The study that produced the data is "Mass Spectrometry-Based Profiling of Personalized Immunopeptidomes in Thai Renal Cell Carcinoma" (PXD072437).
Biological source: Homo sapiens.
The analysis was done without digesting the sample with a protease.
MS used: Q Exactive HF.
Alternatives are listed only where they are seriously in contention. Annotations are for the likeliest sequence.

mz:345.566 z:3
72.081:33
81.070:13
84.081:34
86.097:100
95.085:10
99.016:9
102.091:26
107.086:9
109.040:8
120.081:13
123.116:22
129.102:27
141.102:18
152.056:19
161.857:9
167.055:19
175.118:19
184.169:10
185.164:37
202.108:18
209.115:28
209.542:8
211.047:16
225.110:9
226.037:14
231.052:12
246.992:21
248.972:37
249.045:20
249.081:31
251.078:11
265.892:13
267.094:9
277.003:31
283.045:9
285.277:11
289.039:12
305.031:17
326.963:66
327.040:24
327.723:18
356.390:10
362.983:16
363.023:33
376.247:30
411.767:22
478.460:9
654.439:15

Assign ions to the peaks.
175.12 y(1) +R, 654.44 y(5), 327.72 y(5)++, 376.25 y(6)++ +P, 411.77 y(7)++ +A, 185.16 a(2), 72.08 imm V, 86.10 imm L/I

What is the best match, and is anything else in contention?
LVAPPLLRR
Confidence: near certain, 99%
Competing matches: -

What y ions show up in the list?
y1, y5, y6 and y7.